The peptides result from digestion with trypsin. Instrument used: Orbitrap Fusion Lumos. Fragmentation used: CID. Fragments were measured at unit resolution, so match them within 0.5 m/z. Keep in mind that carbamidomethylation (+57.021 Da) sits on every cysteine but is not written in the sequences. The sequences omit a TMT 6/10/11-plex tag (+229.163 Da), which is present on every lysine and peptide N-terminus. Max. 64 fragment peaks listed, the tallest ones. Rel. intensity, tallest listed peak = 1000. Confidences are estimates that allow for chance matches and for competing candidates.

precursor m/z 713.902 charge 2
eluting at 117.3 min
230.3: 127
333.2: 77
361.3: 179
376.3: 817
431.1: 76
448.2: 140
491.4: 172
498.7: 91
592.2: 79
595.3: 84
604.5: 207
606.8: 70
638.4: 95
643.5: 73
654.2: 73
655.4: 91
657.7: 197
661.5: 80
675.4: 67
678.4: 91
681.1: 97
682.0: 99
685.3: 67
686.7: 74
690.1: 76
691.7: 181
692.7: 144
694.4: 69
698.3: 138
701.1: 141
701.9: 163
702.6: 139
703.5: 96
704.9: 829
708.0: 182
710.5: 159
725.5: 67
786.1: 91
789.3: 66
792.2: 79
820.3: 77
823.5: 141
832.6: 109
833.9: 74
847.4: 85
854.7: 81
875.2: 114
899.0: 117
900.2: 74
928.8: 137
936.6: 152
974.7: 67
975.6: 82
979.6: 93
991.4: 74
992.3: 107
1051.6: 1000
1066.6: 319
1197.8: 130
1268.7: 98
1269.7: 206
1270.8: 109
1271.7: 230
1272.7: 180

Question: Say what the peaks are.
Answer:
y_1 +K: 376.3
y_2 +D: 491.4
y_3 +I: 604.5
y_5 +DI: 832.6
y_6 +F: 979.6
y_7 +S: 1066.6
b_1 +M: 361.3
b_2 +S: 448.2
b_3 +F: 595.3
b_4 +D: 710.5
b_5 +I: 823.5
b_6 +I: 936.6
b_7 +D: 1051.6
a_1: 333.2
parent-H2O²⁺: 704.9

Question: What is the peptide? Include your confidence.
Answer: MSFDIIDK (prob. 99%)

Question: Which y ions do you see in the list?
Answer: y1, y2, y3, y5, y6 and y7.

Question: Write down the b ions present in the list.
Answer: b1, b2, b3, b4, b5, b6 and b7.